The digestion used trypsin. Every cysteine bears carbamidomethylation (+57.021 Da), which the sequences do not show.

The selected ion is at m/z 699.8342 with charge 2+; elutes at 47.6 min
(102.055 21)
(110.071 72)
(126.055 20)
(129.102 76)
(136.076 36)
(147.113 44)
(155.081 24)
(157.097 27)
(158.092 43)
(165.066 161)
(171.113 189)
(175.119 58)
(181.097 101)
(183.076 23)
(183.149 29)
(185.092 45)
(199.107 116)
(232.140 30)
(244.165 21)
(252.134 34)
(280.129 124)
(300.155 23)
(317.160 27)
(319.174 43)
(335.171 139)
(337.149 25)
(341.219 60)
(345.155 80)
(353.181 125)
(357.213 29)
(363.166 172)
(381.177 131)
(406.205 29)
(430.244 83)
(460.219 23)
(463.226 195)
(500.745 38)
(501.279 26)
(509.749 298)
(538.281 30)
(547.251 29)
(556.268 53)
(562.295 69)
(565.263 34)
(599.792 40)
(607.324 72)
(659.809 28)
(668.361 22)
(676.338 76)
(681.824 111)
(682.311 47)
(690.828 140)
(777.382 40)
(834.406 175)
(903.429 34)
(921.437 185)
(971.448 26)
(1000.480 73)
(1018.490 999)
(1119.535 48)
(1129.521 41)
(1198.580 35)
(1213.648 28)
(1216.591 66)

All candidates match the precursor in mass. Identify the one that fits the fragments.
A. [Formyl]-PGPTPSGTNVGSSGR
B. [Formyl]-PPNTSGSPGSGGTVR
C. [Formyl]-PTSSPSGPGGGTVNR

Select A ([Formyl]-PGPTPSGTNVGSSGR). b and y ions with a match: 19 for A, 3 for B and 2 for C.

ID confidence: fairly high, 85%
Peak labels: 175.119 [y1], 232.140 [y2], 319.174 [y3], 406.205 [y4], 463.226 [y5], 562.295 [y6], 676.338 [y7], 777.382 [y8], 834.406 [y9], 921.437 [y10], 1018.490 [y11], 509.749 [y11²⁺], 1119.535 [y12], 1216.591 [y13], 126.055 [b1], 183.076 [b2], 280.129 [b3], 381.177 [b4], 565.263 [b6], 158.092 [y1-NH3], 903.429 [y10-H2O], 1000.480 [y11-H2O], 500.745 [y11-H2O²⁺], 1198.580 [y13-H2O], 599.792 [y13-H2O²⁺], 165.066 [b2-H2O], 363.166 [b4-H2O], 460.219 [b5-H2O], 547.251 [b6-H2O], 155.081 [a2], 252.134 [a3], 353.181 [a4], 690.828 [parent-H2O²⁺], 129.102 [internal VG-CO], 157.097 [internal VG], 171.113 [internal PT-CO], 181.097 [internal PT-H2O], 185.092 [internal PS], 199.107 [internal PT]